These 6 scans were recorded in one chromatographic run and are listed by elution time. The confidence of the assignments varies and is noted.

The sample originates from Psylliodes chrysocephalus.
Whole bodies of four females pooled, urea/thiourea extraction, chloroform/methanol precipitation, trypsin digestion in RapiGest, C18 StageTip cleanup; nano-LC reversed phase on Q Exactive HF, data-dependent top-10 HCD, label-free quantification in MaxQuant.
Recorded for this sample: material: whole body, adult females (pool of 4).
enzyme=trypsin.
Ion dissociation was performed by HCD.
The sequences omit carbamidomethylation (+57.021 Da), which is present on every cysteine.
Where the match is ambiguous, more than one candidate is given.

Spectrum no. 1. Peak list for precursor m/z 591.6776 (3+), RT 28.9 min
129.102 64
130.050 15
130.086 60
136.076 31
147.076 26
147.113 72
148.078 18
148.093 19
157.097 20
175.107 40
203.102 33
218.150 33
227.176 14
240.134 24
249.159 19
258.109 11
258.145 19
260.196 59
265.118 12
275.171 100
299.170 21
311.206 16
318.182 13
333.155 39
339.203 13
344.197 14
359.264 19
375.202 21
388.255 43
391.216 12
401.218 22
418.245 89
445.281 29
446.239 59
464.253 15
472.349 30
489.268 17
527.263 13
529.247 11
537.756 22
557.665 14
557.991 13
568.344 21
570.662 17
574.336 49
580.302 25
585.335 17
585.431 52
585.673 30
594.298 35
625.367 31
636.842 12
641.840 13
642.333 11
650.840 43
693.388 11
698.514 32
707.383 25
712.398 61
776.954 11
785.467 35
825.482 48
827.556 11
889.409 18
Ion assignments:
* 147.113 = y1 +K
* 260.196 = y2 +L
* 359.264 = y3 +V
* 472.349 = y4 +L
* 585.431 = y5 +I
* 698.514 = y6 +I
* 827.556 = y7 +E
* 785.467 = y13++
* 203.102 = b2 +TT
* 537.756 = b9++
* 594.298 = b10++ +I
* 650.840 = b11++ +I
* 707.383 = b12++ +L
* 129.102 = y1-H2O
* 130.086 = y1-NH3
* 776.954 = y13-NH3++
* 529.247 = b9-NH3++
* 641.840 = b11-H2O++
* 642.333 = b11-NH3++
* 175.107 = a2
* 585.335 = p-H2O+++
* 585.673 = p-NH3+++
Best candidate: TTNKKEENEIILVLK isolated at M+1 [almost certain, 99%]

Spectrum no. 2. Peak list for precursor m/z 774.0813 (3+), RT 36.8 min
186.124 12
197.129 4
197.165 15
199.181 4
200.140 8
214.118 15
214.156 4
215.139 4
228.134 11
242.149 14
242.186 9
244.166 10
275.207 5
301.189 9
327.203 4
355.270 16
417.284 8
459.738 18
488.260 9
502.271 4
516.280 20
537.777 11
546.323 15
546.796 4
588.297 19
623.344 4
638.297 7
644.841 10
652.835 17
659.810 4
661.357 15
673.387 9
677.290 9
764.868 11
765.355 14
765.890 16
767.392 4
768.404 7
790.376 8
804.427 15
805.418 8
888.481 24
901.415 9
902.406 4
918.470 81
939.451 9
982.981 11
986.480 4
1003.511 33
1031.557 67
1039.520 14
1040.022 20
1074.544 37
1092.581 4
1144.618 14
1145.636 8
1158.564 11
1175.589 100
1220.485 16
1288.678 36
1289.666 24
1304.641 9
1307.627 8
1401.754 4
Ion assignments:
* 275.207 = y2 +KK
* 417.284 = y4 +AA
* 546.323 = y5 +E
* 661.357 = y6 +D
* 888.481 = y8 +NL
* 1003.511 = y9 +D
* 1074.544 = y10 +A
* 537.777 = y10++
* 1175.589 = y11 +T
* 588.297 = y11++
* 1288.678 = y12 +I
* 644.841 = y12++
* 1401.754 = y13 +I
* 982.981 = y19++
* 1039.520 = y20++ +I
* 242.186 = b2 +KI
* 355.270 = b3 +I
* 673.387 = b7
* 804.427 = b8 +M
* 918.470 = b9 +N
* 459.738 = b9++
* 1031.557 = b10 +I
* 516.280 = b10++
* 623.344 = b12++ +IT
* 986.480 = y9-NH3
* 1158.564 = y11-NH3
* 197.129 = int. IT-H2O
* 200.140 = int. AK
* 215.139 = int. IT
* 228.134 = int. NI
* 1040.022 = y20++ iso1
Best candidate: KIISSSGMNIITADNLDEAAKK isolated at M+1 [almost certain, 99%]

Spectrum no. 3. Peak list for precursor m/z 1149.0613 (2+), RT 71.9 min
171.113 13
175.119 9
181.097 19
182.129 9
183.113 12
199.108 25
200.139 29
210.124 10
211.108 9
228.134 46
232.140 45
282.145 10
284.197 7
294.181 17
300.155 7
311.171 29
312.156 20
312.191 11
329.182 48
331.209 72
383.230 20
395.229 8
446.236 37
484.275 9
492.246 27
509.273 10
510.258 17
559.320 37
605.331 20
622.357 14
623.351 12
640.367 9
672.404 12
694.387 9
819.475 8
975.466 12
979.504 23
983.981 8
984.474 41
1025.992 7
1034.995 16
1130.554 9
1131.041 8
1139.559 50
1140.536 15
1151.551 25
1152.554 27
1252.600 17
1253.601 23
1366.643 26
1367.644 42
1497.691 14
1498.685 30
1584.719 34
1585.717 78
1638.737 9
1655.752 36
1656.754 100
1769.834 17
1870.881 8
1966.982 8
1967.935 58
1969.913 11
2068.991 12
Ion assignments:
* 175.119 = y1 +R
* 232.140 = y2 +G
* 331.209 = y3 +V
* 446.236 = y4 +D
* 559.320 = y5 +L
* 672.404 = y6 +I
* 819.475 = y7 +F
* 979.504 = y8 +C
* 1151.551 = y10 +GD
* 1252.600 = y11 +T
* 1367.644 = y12 +N[Deamidated]
* 1498.685 = y13 +M
* 1585.717 = y14 +S
* 1656.754 = y15 +A
* 1769.834 = y16 +I
* 1870.881 = y17 +T
* 1967.935 = y18 +P
* 984.474 = y18++
* 2068.991 = y19 +T
* 1034.995 = y19++
* 228.134 = b2 +QV
* 329.182 = b3 +T
* 640.367 = b6 +PTI
* 1638.737 = y15-H2O
* 975.466 = y18-H2O++
* 1025.992 = y19-H2O++
* 210.124 = b2-H2O
* 211.108 = b2-NH3
* 311.171 = b3-H2O
* 312.156 = b3-NH3
* 509.273 = b5-H2O
* 510.258 = b5-NH3
* 622.357 = b6-H2O
* 694.387 = b7-NH3
* 200.139 = a2
* 1139.559 = p-H2O++
* 171.113 = int. TP-CO
* 181.097 = int. TP-H2O
* 199.108 = int. TP
* 282.145 = int. TPT-H2O
* 294.181 = int. PTI-H2O
* 300.155 = int. TPT
* 312.191 = int. PTI
* 383.230 = int. PTIA
* 1152.554 = y10 iso1
* 1253.601 = y11 iso1
Best candidate: QVTPTIASMN[Deamidated]TGDCFILDVGR isolated at M+1 [more likely than not, 70%]; alternatively QVTPTIASMNTGDCFILDVGR isolated at M+2 [less likely, 15%]
Deamidation and a 13C precursor both add about 1 Da.

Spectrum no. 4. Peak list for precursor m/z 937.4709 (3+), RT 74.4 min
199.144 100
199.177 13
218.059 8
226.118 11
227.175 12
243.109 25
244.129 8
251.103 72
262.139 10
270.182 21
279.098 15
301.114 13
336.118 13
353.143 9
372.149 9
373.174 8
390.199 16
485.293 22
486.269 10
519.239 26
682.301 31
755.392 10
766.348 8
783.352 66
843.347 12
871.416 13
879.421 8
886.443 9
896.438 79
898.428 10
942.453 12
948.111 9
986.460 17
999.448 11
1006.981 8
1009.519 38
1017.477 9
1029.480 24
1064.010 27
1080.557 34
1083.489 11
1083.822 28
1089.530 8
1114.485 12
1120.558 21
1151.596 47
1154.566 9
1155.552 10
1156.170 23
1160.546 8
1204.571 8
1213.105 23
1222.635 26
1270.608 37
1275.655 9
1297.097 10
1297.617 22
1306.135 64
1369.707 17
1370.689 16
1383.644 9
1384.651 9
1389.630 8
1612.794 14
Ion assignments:
* 262.139 = y2 +DK
* 390.199 = y3 +Q
* 519.239 = y4 +E
* 682.301 = y5 +Y
* 783.352 = y6 +T
* 896.438 = y7 +I
* 1009.519 = y8 +I
* 1080.557 = y9 +A
* 1151.596 = y10 +A
* 1222.635 = y11 +A
* 1369.707 = y12 +F
* 1006.981 = y18++
* 1064.010 = y19++ +N
* 1120.558 = y20++ +L
* 1213.105 = y22++ +GQ
* 1270.608 = y23++ +N[Deamidated]
* 1306.135 = y24++ +A
* 199.144 = b2 +VV
* 270.182 = b3 +A
* 244.129 = y2-H2O
* 373.174 = y3-NH3
* 879.421 = y7-NH3
* 1204.571 = y22-NH3++
* 1297.617 = y24-NH3++
* 227.175 = int. II
* 301.114 = int. N[Deamidated]GQ
* 372.149 = int. AN[Deamidated]GQ
Best candidate: VVAN[Deamidated]GQLNEDGVDKFAAAIITYEQDK isolated at M+1 [highly likely, 90%]

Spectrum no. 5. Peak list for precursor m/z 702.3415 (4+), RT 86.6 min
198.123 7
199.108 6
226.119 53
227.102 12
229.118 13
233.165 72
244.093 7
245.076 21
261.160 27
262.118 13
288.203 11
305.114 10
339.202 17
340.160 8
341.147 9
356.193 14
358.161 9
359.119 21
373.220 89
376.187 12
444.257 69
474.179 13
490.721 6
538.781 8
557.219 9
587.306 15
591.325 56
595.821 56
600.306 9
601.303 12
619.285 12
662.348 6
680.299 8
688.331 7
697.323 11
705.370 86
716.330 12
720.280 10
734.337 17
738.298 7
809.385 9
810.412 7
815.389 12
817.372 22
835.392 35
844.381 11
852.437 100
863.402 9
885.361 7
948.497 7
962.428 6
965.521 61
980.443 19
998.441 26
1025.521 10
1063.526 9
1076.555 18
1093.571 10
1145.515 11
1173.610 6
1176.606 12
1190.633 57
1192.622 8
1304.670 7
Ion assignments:
* 373.220 = y3 +PTR
* 444.257 = y4 +A
* 591.325 = y5 +F
* 705.370 = y6 +N
* 852.437 = y7 +F
* 965.521 = y8 +L
* 1093.571 = y9 +Q
* 1190.633 = y10 +P
* 595.821 = y10++
* 1304.670 = y11 +N
* 261.160 = b2 +FL
* 376.187 = b3 +N[Deamidated]
* 734.337 = b7
* 998.441 = b9 +TY
* 1145.515 = b10 +F
* 356.193 = y3-NH3
* 948.497 = y8-NH3
* 1076.555 = y9-NH3
* 538.781 = y9-NH3++
* 1173.610 = y10-NH3
* 587.306 = y10-NH3++
* 601.303 = b6-H2O
* 716.330 = b7-H2O
* 817.372 = b8-H2O
* 980.443 = b9-H2O
* 233.165 = a2
* 198.123 = int. PQ-CO
* 199.108 = int. PT
* 226.119 = int. PQ
* 229.118 = int. LN[Deamidated]
* 244.093 = int. EN
* 245.076 = int. DE
* 262.118 = int. FN
* 339.202 = int. PQL
* 340.160 = int. NPQ
* 341.147 = int. ENP
* 358.161 = int. IDE
* 359.119 = int. DEN
Best candidate: FLN[Deamidated]GSVDTYFIDENPQLFNFAPTR [almost certain, 98%]

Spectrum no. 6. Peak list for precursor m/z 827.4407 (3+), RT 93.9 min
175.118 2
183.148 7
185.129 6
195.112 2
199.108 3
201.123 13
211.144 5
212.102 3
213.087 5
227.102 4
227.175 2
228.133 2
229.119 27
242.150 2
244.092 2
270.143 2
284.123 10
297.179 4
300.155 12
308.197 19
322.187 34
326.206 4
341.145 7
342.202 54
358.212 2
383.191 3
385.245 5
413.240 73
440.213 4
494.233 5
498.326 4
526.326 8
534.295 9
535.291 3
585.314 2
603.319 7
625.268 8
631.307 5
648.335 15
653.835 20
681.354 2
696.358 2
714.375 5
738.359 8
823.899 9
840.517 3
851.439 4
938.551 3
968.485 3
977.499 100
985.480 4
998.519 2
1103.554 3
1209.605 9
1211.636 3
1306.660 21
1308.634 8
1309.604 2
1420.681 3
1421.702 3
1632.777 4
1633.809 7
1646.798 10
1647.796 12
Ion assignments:
* 175.118 = y1 +R
* 322.187 = y2 +F
* 494.233 = y4 +GD
* 625.268 = y5 +M
* 738.359 = y6 +I
* 851.439 = y7 +L
* 998.519 = y8 +F
* 1209.605 = y10 +PN
* 1306.660 = y11 +P
* 653.835 = y11++
* 1646.798 = y14 +PEN
* 823.899 = y14++
* 977.499 = y17++ +PPL
* 229.119 = b2 +DL
* 342.202 = b3 +I
* 413.240 = b4 +A
* 526.326 = b5 +I
* 968.485 = y17-H2O++
* 201.123 = a2
* 385.245 = a4
* 498.326 = a5
* 183.148 = int. IP-CO
* 185.129 = int. IA
* 195.112 = int. PP
* 199.108 = int. PE-CO
* 211.144 = int. IP
* 212.102 = int. NP
* 227.102 = int. PE
* 227.175 = int. LI
* 244.092 = int. EN
* 308.197 = int. IPP
* 341.145 = int. PEN
* 534.295 = int. PPLPE
* 648.335 = int. PPLPEN
* 1647.796 = y14 iso1
Best candidate: DLIAIPPLPENPPNFLIMGDFR isolated at M+1 [almost certain, 99%]